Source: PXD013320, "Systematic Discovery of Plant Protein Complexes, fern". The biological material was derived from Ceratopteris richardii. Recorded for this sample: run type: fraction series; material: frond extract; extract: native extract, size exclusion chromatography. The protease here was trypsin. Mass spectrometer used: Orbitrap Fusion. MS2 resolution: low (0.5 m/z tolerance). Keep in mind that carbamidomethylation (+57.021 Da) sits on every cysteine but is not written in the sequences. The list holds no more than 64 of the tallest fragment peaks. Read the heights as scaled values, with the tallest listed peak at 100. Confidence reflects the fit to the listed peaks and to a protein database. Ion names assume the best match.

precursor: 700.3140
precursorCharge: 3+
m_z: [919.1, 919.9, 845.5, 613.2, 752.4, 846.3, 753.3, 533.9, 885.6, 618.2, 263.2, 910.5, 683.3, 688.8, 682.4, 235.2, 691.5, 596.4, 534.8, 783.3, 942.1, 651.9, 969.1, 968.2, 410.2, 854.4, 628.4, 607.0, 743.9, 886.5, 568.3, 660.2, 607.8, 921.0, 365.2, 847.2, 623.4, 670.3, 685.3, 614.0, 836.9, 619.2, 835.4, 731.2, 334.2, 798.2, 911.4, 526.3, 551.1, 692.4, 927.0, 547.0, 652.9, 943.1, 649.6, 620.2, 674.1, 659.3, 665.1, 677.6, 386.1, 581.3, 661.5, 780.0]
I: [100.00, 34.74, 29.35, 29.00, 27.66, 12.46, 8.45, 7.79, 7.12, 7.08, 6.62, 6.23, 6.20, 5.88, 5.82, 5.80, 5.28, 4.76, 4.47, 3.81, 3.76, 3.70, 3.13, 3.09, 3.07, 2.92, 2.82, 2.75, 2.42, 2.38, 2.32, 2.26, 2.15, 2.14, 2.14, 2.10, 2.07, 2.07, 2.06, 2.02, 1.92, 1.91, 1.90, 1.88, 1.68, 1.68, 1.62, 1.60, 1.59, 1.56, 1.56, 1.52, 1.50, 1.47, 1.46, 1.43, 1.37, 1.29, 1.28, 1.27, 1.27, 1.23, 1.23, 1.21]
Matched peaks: 235.2 [a2], 263.2 [b2], 410.2 [b3], 596.4 [b4], 613.2 [y16^3], 623.4 [y11^2], 660.2 [y6], 683.3 [b5], 752.4 [y14^2], 845.5 [y15^2], 854.4 [b7], 919.1 [y16^2]
Rank 1: YVFWSNGFGDEHSSPQNK - 99%
PTMs: none
Intensity explained: 54%
Backbone bonds with an ion: 6 of 17
From protein: Uncharacterized protein (KP509_30G051600, A0A8T2R2D8)
Stretches of unproven order: Y1-V2, N6-G7, F8-H12, S13-K18